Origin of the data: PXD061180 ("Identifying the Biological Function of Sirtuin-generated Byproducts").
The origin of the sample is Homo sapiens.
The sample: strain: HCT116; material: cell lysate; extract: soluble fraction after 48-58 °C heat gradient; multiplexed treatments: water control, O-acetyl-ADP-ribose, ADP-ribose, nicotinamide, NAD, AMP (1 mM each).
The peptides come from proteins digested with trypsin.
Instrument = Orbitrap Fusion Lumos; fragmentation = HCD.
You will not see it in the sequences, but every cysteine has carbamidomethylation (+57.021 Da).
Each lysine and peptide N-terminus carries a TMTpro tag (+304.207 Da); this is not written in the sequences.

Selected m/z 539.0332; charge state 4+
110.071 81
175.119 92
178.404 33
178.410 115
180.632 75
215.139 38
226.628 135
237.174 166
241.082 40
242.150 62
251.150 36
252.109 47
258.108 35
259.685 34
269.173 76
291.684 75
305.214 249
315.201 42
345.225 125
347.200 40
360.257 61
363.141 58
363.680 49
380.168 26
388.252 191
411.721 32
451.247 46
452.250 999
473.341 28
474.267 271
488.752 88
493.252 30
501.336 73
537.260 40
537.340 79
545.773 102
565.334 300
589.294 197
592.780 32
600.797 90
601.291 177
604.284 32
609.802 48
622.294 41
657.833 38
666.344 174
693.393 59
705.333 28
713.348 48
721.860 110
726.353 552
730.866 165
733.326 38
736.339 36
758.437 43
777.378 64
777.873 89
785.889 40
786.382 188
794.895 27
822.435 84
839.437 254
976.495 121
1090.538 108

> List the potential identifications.
M[Oxidation]IQELQNHIHDEGLR
Estimated probability: 0.99
Next best: n/a

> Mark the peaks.
  110.071 H immonium
  175.119 y1
  242.150 int IQ
  251.150 int HI
  252.109 int NH
  258.108 int QE
  305.214 tag ion
  345.225 y3
  363.680 y6++
  380.168 int QNH
  452.250 b1
  474.267 y4
  488.752 y8++
  493.252 int LQNH
  501.336 b2-CH4SO
  537.260 y9-NH3++
  537.340 a2
  545.773 y9++
  565.334 b2
  589.294 y5
  600.797 y10-H2O++
  601.291 y10-NH3++
  609.802 y10++
  666.344 y11++
  693.393 b3
  721.860 y12-H2O++
  726.353 y6
  730.866 y12++
  758.437 b4-CH4SO
  785.889 y13-H2O++
  786.382 y13-NH3++
  794.895 y13++
  822.435 b4
  839.437 y7
  976.495 y8
  1090.538 y9

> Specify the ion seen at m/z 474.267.
The peak at m/z 474.267 is assigned to y4, which represents the last 4 residues (EGLR), charge 1+.